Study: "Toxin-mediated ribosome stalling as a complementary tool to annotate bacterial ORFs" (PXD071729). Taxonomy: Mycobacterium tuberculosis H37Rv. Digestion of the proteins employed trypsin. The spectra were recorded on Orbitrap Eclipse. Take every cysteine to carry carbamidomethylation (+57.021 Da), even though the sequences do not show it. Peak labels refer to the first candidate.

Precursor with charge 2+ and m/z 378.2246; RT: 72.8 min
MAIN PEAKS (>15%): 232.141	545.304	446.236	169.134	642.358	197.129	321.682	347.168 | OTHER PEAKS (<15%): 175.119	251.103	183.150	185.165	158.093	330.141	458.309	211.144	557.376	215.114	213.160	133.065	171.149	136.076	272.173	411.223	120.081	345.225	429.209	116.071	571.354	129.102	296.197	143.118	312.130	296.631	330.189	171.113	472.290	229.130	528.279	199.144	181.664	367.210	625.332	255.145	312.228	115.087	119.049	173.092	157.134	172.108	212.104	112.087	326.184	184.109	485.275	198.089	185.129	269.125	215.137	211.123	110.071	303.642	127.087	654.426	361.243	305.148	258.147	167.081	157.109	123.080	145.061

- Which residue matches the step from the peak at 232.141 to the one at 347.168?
  The observed gap, 115.027, agrees with the residue mass of aspartate (D), 115.027.

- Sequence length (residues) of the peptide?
  Residue count: 7.

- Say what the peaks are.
  112.087: imm(R-NH3)
157.109: y1-H2O
158.093: y1-NH3
169.134: int(PV-CO)
171.149: int(VV-CO)
175.119: y1
183.150: a2
197.129: int(PV)
199.144: int(VV)
211.144: b2
215.114: y2-NH3
232.141: y2
296.197: int(PVV)
321.682: y6^2
330.141: y3-NH3
347.168: y3
411.223: int(PVVD)
429.209: y4-NH3
446.236: y4
528.279: y5-NH3
545.304: y5
625.332: y6-NH3
642.358: y6

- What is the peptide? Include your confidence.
  LPVVDGR
ID confidence: 99%
Alternatives: -

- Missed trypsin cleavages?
  No missed sites.

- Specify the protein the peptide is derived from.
  Inosine-5'-monophosphate dehydrogenase (guaB, P9WKI7), residues 218 to 224.

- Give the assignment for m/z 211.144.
  m/z 211.144, ion b2, the first 2 residues (LP), charge 1+.

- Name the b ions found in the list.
  b2.